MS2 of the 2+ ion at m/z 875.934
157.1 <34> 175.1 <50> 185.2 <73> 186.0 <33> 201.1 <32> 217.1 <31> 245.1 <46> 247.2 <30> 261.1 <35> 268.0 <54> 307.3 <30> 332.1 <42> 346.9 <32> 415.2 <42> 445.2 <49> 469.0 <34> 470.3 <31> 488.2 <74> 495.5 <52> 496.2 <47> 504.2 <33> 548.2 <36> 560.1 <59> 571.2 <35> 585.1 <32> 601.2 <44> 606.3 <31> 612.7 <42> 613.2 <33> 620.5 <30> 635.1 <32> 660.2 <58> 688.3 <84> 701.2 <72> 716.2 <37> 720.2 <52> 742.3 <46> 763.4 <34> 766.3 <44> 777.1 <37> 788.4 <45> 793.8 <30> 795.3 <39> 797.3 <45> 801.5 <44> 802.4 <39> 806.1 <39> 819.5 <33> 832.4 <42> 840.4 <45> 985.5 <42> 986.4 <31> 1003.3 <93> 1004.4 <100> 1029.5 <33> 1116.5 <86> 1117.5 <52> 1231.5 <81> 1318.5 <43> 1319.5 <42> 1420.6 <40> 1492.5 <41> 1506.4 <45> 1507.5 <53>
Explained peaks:
y1 +R: 175.1
y5: 560.1
y6 +Q: 688.3
y9 +ESV: 1003.3
y10 +L: 1116.5
y11 +D: 1231.5
y12 +S: 1318.5
y14 +ST: 1506.4
b2 +FP: 245.1
b3 +S: 332.1
b6 +TSD: 635.1
y1-H2O: 157.1
a2: 217.1
y10 M+1: 1117.5
y12 M+1: 1319.5
Suggested sequence: FPSTSDLESVQGSIQR
How sure: high, 99%
PTMs: none
Theoretical neutral mass: 1749.8533 Da
Matched intensity: 28%
Bonds covered: 9 of 15
Observed mass: 1749.853 Da
Order taken from the database: F1-P2, E8-V10, G12-Q15

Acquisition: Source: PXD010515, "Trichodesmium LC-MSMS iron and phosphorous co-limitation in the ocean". The specimen is from Trichodesmium erythraeum IMS101. Proteins were subjected to digestion with trypsin. Instrument: Orbitrap Fusion. Fragment masses are of low resolution, good to about 0.5 m/z.